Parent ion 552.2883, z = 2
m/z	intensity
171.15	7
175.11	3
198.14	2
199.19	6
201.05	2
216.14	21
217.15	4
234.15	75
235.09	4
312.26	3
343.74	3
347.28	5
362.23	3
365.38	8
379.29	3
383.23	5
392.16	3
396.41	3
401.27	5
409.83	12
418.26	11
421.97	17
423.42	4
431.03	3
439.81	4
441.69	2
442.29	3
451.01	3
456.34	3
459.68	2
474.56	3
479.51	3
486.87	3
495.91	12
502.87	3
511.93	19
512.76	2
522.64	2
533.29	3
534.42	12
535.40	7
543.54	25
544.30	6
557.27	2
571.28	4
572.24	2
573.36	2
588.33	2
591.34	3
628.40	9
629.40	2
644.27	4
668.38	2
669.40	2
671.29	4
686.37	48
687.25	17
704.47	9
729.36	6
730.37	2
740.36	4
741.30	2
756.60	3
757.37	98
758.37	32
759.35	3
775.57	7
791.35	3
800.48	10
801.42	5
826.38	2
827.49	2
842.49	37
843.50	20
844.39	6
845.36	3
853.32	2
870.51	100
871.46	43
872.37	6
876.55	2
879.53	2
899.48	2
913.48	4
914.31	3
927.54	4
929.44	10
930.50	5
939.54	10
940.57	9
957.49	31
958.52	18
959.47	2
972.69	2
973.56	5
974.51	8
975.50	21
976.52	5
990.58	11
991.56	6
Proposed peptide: IGDREDAISK [99%]
PTMs: none
Formula: C45H78N14O18
Calculated mass: 1102.5619 Da
Mass error: +0.2 ppm
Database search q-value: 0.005
Measured neutral mass: 1102.562 Da
Order taken from the database: none
Interpreted peaks: b2 = 171.15, y2-H2O = 216.14, y2 = 234.15, y3 = 347.28, y7 2+ = 409.83, y4 = 418.26, b4 = 442.29, y9 2+ = 495.91, y5 = 533.29, prec-H2O 2+ = 543.54, b5 = 571.28, b5 13C = 572.24, b6-H2O = 668.38, b6-NH3 = 669.40, b6 = 686.37, b6 13C = 687.25, b7-NH3 = 740.36, b7-NH3 13C = 741.30, b7 = 757.37, b7 13C = 758.37, y7-H2O = 800.48, b8 = 870.51, b8 13C = 871.46, b9-H2O = 939.54, b9 = 957.49, b9 13C = 958.52, y9 = 990.58, y9 13C = 991.56

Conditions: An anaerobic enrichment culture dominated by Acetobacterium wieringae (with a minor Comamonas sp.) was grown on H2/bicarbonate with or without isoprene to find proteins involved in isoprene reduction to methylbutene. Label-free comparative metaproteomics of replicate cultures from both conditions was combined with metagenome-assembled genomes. Proteins were cut into peptides with trypsin. For these measurements the instrument was Orbitrap Fusion Lumos and fragmentation was done by HCD. The fragment scans are low resolution (about ±0.5 m/z).